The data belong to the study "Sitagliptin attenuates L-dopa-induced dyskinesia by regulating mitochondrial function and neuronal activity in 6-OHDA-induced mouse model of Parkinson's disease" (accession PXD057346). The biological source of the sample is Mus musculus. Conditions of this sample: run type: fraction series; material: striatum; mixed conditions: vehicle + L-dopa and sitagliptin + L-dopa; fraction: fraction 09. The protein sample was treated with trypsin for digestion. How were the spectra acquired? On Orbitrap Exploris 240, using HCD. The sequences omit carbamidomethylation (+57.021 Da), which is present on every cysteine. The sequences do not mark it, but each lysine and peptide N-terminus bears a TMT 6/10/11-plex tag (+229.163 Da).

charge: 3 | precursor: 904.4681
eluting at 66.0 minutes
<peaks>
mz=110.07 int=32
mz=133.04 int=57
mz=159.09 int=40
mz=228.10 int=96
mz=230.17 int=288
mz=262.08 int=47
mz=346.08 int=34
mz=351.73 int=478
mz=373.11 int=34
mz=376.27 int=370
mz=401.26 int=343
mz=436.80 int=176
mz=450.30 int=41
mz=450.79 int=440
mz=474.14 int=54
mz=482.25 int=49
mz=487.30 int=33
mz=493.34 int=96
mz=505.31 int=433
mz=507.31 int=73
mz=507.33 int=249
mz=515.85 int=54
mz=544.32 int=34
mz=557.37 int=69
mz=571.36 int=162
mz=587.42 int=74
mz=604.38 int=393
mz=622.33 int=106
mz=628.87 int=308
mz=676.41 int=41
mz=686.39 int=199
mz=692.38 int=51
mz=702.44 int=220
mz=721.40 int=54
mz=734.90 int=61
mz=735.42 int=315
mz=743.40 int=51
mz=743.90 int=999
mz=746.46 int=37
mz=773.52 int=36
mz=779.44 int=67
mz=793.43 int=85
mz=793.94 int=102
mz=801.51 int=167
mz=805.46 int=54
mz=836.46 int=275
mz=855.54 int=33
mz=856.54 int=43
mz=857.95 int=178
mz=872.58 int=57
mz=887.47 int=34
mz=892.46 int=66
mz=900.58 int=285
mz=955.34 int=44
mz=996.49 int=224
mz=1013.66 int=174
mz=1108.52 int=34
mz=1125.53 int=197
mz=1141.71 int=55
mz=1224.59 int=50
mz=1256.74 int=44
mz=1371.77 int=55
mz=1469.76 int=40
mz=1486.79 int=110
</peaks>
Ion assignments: y1 +K = 376.27 | y2 +E = 505.31 | y3 +V = 604.38 | y4 +M = 735.42 | y5 +T = 836.46 | y6 +C = 996.49 | y7 +E = 1125.53 | y8 +V = 1224.59 | b1 +K = 587.42 | b2 +D = 702.44 | b2++ = 351.73 | b3 +V = 801.51 | b3++ = 401.26 | b4 +V = 900.58 | b4++ = 450.79 | b5 +I = 1013.66 | b5++ = 507.33 | b6 +Q = 1141.71 | b6++ = 571.36 | b7 +D = 1256.74 | b7++ = 628.87 | b8 +D = 1371.77 | b8++ = 686.39 | b9 +D = 1486.79 | b9++ = 743.90 | b10++ +V = 793.43 | b11++ +E = 857.95 | y2-H2O = 487.30 | b9-NH3 = 1469.76 | b9-H2O++ = 734.90 | a3 = 773.52 | a4 = 872.58 | CT internal = 262.08 | DDD internal = 346.08 | QDDD internal = 474.14 | immonium C(cam) = 133.04 | whole tag = 230.17 | b10++ M+1 = 793.94
Match: KDVVIQDDDVECTMVEK isolated at M+1, 0.90
PTMs: only the fixed ones
Elemental formula: C107[13C]12H199N24[15N]3O39S2
Intensity explained: 84%
Backbone bonds with an ion: 16 of 16